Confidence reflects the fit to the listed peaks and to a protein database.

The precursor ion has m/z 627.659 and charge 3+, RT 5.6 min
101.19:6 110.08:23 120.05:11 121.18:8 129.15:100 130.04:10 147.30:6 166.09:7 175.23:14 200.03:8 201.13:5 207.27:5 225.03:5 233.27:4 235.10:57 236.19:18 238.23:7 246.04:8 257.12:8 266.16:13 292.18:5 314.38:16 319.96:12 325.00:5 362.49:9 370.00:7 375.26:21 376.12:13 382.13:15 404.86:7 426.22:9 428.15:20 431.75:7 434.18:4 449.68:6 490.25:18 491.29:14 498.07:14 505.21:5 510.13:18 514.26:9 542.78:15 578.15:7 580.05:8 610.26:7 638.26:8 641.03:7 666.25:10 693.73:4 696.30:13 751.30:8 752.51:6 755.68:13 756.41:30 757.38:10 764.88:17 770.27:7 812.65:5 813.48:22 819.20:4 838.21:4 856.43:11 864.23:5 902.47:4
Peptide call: GAKPHFITSSVEHDSIR
Assignment confidence: 99%
Modifications: none | Chemical formula: C82H129N25O26 | Monoisotopic mass: 1879.9541 Da | Explained intensity: 43% | Cleavages seen: 9 of 16 | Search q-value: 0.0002 | Order not shown by the fragments: G1-K3, H5-F6, I7-S10, S15-I16
Labelled peaks:
101.19 6 a2
110.08 23 imm. H
120.05 11 imm. F
121.18 8 unassigned
129.15 100 b2 or b3(2+)
130.04 10 unassigned
147.30 6 unassigned
166.09 7 unassigned
175.23 14 y1
200.03 8 unassigned
201.13 5 unassigned
207.27 5 unassigned
225.03 5 unassigned
233.27 4 unassigned
235.10 57 unassigned
236.19 18 unassigned
238.23 7 unassigned
246.04 8 unassigned
257.12 8 b3
266.16 13 unassigned
292.18 5 unassigned
314.38 16 y5(2+)
319.96 12 b6(2+)
325.00 5 unassigned
362.49 9 unassigned
370.00 7 unassigned
375.26 21 y3
376.12 13 unassigned
382.13 15 unassigned
404.86 7 unassigned
426.22 9 unassigned
428.15 20 unassigned
431.75 7 unassigned
434.18 4 unassigned
449.68 6 unassigned
490.25 18 y4
491.29 14 unassigned
498.07 14 unassigned
505.21 5 unassigned
510.13 18 y13(3+)
514.26 9 b10(2+)
542.78 15 unassigned
578.15 7 unassigned
580.05 8 unassigned
610.26 7 unassigned
638.26 8 b6
641.03 7 unassigned
666.25 10 unassigned
693.73 4 unassigned
696.30 13 b13(2+) or y12(2+)
751.30 8 unassigned
752.51 6 unassigned
755.68 13 unassigned
756.41 30 y6
757.38 10 y6 13C
764.88 17 y13(2+)
770.27 7 unassigned
812.65 5 unassigned
813.48 22 unassigned
819.20 4 unassigned
838.21 4 unassigned
856.43 11 unassigned
864.23 5 unassigned
902.47 4 unassigned

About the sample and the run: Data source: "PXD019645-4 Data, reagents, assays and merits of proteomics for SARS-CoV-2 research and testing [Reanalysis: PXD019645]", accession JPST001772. Enzymatic digestion was performed using trypsin. Which instrument? Orbitrap Fusion Lumos. Expect fragment mass errors of up to 0.5 m/z.